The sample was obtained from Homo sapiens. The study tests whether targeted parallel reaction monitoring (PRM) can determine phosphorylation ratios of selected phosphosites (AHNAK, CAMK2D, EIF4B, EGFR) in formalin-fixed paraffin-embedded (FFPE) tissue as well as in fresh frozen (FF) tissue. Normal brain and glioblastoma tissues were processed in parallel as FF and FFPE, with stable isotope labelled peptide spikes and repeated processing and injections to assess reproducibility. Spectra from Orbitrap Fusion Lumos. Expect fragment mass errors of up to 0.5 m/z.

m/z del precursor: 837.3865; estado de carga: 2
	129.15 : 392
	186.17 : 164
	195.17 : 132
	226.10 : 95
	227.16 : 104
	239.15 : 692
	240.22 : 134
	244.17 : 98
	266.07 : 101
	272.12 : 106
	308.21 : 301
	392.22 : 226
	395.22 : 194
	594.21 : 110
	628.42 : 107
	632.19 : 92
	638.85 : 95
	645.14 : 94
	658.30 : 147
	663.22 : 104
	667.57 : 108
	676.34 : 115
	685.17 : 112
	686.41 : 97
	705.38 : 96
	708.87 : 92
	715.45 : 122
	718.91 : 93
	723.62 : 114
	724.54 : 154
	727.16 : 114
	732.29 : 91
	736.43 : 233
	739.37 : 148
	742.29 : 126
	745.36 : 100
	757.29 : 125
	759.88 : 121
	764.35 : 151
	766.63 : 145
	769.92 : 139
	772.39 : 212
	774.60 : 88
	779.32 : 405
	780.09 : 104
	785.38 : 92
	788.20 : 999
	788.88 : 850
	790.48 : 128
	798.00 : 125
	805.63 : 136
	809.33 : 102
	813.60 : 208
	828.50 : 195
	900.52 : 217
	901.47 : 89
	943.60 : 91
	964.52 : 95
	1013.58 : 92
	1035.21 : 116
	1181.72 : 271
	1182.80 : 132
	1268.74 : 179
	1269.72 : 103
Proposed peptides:
- THS(+79.97)SPALSQGHVTGSK (moderate, 80%)
- THSS(+79.97)PALSQGHVTGSK (very low, 15%)
- T(+79.97)HSSPALSQGHVTGSK (very low, 5%)
Same sequence; the site is what is uncertain.
Source protein: PH and SEC7 domain-containing protein 2 (PSD2, Q9BQI7)
Position in protein: 746-761
Organism: Homo sapiens
Fragment annotation (top candidate): 129.15 [y1-H2O], 239.15 [b2], 308.21 [b3-H3PO4], 392.22 [y4], 395.22 [b4-H3PO4], 628.42 [y6], 676.34 [b7-H3PO4], 715.45 [b15-H3PO4++], 788.20 [precursor-H3PO4++], 813.60 [y8], 828.50 [precursor-H2O++], 900.52 [y9], 901.47 [y9 isotope], 1013.58 [y10], 1181.72 [y12], 1182.80 [y12 isotope], 1268.74 [y13], 1269.72 [y13 isotope]